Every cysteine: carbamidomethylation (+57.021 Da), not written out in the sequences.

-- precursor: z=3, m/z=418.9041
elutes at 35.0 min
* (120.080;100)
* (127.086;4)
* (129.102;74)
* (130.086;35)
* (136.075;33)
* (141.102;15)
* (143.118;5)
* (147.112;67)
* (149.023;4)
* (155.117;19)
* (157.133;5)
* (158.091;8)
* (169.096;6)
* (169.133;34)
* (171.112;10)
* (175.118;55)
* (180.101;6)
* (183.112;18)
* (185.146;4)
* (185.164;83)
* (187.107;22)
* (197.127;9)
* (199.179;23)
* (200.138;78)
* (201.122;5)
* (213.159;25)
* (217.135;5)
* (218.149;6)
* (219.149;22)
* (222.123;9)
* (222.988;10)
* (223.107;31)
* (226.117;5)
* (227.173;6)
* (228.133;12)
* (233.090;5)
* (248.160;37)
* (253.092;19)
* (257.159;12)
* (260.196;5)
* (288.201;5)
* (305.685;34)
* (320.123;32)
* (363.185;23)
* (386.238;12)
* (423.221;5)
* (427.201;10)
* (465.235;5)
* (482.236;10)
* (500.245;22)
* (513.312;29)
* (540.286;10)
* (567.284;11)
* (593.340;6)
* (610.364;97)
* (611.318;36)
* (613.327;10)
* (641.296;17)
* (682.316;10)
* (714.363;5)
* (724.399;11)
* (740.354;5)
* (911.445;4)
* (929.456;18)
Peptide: IVLGGTTIHN[Deamidated]TK
Certainty: 99%
Other possibilities: none
Intensity explained: 31%; Bonds covered: 7 of 11; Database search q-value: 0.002; Order taken from the database: I1-V2, G4-T7
Explained peaks: 129.102 [y1-H2O], 130.086 [y1-NH3], 147.112 [y1], 185.164 [a2], 213.159 [b2], 228.133 [LGG internal], 248.160 [y2], 363.185 [y3], 465.235 [y9^2], 482.236 [y4-H2O], 500.245 [y4], 613.327 [y5], 911.445 [y9-H2O], 929.456 [y9]

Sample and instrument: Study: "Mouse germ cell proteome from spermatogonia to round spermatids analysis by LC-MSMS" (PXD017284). The sample is from Mus musculus. Sample conditions: material: male germ cells; fraction: fraction 3. The peptides result from digestion with trypsin. The measurements used Q Exactive HF as the mass spectrometer and HCD for fragmentation.